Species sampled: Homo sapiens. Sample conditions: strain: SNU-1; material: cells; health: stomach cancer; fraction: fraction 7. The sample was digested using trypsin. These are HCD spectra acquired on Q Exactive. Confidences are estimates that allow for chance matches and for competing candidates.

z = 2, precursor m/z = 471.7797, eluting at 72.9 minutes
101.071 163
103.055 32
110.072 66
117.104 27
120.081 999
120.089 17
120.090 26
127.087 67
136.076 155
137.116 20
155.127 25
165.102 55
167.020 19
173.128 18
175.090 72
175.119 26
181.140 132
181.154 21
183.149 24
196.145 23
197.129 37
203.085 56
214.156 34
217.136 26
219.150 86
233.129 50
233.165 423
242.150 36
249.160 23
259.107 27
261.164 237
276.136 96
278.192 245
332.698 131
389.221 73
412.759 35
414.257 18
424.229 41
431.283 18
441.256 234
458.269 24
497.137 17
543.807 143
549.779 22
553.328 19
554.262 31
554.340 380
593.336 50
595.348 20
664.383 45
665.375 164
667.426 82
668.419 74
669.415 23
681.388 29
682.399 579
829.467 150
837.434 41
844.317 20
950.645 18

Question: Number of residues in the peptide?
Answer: A total of 7 residues.

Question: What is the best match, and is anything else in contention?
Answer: LFQLYPR(+6.02)
ID confidence: almost certain

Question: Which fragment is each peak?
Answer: 101.071 = imm(Q); 120.081 = imm(F); 136.076 = imm(Y); 181.140 = y1; 214.156 = int. QL-CO; 233.165 = a2; 242.150 = int. QL; 276.136 = int. FQ; 278.192 = y2; 389.221 = b3; 424.229 = y3-NH3; 441.256 = y3; 554.340 = y4; 682.399 = y5; 829.467 = y6

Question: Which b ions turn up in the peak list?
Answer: b3.

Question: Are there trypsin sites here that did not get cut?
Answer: None present.